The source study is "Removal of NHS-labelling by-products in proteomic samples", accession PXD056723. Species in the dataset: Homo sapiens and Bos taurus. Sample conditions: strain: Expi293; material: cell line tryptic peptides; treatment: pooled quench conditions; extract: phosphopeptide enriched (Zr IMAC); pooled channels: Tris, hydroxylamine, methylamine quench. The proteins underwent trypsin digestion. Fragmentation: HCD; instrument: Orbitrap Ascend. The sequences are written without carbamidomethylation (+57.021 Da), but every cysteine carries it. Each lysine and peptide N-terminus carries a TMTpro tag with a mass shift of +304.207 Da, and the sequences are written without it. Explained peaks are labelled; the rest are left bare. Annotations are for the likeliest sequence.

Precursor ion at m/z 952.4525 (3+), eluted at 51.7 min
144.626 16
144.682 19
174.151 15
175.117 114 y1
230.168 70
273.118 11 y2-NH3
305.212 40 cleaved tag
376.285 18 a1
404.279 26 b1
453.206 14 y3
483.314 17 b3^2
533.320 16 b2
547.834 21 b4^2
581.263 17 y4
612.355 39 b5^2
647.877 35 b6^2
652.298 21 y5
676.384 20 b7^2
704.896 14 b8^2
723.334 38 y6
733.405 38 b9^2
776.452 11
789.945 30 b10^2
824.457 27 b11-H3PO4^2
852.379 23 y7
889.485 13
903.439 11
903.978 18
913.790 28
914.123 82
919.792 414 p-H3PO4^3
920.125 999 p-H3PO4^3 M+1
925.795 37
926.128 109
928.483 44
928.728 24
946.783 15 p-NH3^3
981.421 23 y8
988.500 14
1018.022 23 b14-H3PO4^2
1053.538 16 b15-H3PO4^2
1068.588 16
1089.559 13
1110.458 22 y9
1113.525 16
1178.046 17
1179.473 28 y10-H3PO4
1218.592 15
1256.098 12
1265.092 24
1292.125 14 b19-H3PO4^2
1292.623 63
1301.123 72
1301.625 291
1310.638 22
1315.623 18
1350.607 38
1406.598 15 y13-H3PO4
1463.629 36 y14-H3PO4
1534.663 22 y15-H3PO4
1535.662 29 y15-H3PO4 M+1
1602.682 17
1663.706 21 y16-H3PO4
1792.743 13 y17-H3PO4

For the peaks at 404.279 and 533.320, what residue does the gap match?
Observed difference: 129.041. Matching residue: glutamate (E). Residue mass: 129.043.

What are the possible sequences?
{"VEKEEAGGGIS(ph)EEEAAQYDR": "99%"}

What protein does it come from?
SUMO-activating enzyme subunit 1 (SAE1, Q9UBE0, Homo sapiens), residues 2 to 21 (other genes whose proteins hold it: 1).

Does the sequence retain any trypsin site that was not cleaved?
Count: 1. Location: after K3.